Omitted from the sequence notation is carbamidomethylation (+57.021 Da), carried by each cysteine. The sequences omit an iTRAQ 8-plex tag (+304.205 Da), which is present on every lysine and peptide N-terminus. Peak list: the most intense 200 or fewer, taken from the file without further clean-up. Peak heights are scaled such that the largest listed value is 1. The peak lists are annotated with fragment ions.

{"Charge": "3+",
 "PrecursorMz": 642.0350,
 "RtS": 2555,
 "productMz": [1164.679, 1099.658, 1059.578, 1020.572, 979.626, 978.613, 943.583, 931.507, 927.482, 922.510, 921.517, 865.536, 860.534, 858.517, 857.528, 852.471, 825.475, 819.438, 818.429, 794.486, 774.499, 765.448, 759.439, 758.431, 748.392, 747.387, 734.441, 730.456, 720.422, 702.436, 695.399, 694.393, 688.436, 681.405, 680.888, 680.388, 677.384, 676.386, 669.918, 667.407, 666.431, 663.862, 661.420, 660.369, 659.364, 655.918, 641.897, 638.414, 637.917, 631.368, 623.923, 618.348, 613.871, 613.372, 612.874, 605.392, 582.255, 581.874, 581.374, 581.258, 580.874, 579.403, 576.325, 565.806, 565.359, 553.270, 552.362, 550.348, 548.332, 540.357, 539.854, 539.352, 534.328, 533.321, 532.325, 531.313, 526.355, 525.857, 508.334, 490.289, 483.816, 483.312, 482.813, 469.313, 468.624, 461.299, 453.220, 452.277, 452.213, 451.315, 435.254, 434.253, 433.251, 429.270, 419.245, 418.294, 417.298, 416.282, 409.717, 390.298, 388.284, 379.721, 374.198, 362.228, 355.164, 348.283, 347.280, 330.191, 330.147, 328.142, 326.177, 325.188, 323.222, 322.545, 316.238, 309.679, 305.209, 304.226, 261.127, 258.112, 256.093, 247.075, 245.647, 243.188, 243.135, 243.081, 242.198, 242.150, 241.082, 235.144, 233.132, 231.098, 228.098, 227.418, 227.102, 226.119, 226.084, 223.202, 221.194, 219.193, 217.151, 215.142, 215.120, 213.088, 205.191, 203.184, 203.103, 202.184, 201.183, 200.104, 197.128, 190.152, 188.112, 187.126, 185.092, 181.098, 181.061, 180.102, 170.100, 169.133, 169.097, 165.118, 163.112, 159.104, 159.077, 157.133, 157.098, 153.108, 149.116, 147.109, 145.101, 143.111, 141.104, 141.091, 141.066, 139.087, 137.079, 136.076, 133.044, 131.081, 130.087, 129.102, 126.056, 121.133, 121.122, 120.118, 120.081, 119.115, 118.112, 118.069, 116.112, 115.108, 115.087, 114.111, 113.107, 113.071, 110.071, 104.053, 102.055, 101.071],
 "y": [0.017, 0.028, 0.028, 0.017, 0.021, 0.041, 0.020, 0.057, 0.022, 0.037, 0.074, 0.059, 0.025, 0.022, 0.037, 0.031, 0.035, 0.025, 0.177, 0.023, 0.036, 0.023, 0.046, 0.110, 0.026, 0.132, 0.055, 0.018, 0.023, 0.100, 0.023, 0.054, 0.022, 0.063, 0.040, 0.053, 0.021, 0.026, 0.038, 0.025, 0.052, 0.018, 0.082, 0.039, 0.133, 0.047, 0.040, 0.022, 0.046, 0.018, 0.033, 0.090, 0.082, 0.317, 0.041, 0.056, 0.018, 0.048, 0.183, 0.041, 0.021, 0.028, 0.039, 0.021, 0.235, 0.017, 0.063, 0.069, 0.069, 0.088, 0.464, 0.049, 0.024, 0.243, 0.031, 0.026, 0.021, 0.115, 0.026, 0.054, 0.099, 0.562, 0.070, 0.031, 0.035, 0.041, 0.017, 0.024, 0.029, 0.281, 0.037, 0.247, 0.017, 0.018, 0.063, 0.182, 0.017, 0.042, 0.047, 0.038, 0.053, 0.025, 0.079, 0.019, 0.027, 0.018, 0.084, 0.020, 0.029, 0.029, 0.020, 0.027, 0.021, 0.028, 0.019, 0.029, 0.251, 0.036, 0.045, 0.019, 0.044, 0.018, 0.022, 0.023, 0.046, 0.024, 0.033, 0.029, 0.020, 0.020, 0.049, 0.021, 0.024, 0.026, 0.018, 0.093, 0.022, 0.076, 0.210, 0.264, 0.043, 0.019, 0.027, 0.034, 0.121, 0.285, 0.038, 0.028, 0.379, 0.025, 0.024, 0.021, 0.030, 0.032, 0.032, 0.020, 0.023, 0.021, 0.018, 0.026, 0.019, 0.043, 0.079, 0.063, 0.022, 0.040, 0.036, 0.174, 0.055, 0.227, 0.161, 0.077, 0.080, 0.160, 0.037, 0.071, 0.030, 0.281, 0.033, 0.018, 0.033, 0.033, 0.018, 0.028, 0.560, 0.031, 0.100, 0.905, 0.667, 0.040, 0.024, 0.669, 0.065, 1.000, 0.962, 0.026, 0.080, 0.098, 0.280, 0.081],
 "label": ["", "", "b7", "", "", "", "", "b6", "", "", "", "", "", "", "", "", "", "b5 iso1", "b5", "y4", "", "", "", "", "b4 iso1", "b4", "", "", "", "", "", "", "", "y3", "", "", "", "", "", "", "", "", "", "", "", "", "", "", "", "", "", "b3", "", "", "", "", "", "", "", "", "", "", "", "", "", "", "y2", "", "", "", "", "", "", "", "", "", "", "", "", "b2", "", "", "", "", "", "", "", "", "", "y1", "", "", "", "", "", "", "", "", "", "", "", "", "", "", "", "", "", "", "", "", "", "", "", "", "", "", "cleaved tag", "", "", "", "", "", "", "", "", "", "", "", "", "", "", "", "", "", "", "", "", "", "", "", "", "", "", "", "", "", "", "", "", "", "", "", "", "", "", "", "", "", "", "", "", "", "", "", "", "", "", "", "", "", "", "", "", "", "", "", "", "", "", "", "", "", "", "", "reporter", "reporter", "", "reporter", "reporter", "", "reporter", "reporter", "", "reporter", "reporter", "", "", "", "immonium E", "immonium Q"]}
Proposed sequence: NAQEALQAIETK
Assignment confidence: high
Alternative assignments: nothing close
Molecular formula: C69[13C]14H142N22[15N]2O27
Theoretical neutral mass: 1923.0887 Da
Precursor error: -2.9 ppm
Matched intensity: 37%
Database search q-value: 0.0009
Neutral mass: 1923.083 Da

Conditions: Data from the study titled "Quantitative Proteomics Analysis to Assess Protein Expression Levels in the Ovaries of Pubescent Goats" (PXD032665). The sample was prepared from Capra hircus. The study compares ovarian protein abundance between prepubertal and pubertal goats of an indigenous breed to find proteins linked to puberty onset. Left ovaries from three prepubertal and three pubertal goats were labelled with iTRAQ, pooled and analysed together by LC-MS/MS. Conditions of this sample: strain: Anhui white goat; material: ovary; itraq mix: prepubertal and pubertal ovaries. The digestion used trypsin. MS used: Q Exactive HF.